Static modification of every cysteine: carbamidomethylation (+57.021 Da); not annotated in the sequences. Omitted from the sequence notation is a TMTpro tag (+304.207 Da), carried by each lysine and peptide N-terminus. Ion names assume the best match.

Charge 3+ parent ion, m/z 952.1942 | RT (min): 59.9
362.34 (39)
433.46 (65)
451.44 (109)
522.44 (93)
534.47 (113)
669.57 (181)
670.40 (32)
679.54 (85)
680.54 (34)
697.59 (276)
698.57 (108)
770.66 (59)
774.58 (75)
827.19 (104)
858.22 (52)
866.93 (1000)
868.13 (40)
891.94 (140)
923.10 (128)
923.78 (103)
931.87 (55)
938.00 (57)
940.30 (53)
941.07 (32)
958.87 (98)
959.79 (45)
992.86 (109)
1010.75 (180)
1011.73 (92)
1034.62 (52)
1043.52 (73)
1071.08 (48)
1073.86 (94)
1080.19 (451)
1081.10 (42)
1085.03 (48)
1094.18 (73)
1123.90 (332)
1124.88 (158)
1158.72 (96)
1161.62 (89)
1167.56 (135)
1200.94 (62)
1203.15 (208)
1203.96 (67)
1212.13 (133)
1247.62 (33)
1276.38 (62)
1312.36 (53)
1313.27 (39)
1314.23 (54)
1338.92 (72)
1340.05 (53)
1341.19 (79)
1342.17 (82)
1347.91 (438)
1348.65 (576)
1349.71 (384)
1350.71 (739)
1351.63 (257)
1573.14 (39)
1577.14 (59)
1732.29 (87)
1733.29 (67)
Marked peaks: 362.34 b_1, 451.44 y_1, 522.44 y_2, 534.47 b_3, 669.57 y_3, 670.40 y_3 isotope, 679.54 b_4-H2O, 680.54 b_4-H2O isotope, 697.59 b_4, 698.57 b_4 isotope, 770.66 y_4, 827.19 b_10^2, 866.93 y_10^2, 891.94 b_11^2, 923.10 y_11^2, 940.30 b_12-H2O^2, 958.87 y_6, 959.79 y_6 isotope, 992.86 b_13^2, 1010.75 b_7, 1011.73 b_7 isotope, 1043.52 b_14^2, 1073.86 y_7, 1123.90 b_8, 1124.88 b_8 isotope, 1161.62 y_15^2, 1167.56 b_16^2, 1212.13 y_16^2, 1247.62 y_17^2, 1732.29 y_10, 1733.29 y_10 isotope
Top candidate: GATYPSEIPKEDSTTFAK - 0.99
Modified residues: only the fixed ones
Elemental formula: C110[13C]21H207N23[15N]6O40
Calculated monoisotopic mass: 2853.5582 Da
Matched intensity: 48%
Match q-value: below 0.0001
Organism: Homo sapiens
Precursor neutral mass: 2853.561 Da
Order taken from the database: P5-E7, P9-K10

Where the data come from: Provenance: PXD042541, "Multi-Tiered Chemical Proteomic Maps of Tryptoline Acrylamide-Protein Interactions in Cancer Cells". The sample was taken from Homo sapiens. The protein sample was treated with trypsin for digestion. Peptide fragmentation: CID. Fragment masses are of low resolution, good to about 0.5 m/z.